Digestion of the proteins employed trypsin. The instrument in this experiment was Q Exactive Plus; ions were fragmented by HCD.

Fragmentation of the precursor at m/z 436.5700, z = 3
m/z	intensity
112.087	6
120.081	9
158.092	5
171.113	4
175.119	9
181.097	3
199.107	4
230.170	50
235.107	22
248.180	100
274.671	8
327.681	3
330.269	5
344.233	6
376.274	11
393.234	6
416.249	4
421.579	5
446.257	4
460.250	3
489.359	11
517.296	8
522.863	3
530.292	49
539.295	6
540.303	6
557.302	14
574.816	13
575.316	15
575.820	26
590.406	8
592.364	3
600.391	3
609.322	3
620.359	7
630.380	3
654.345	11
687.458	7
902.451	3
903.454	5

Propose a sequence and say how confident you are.
(tmt)-YFNPPSTPR, 99%

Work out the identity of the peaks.
230.170 -> intact tag, 557.302 -> y5, 654.345 -> b3, 175.119 -> y1, 120.081 -> immonium F, 393.234 -> b1, 112.087 -> immonium R-NH3, 540.303 -> b2, 539.295 -> y5-H2O, 158.092 -> y1-NH3, 460.250 -> y4, 327.681 -> y6^2+

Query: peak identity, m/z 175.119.
The signal at m/z 175.119 corresponds to y1, namely the last residue (R), charge 1+.

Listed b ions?
b1, b2 and b3.

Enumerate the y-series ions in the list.
y1, y4, y5 and y6.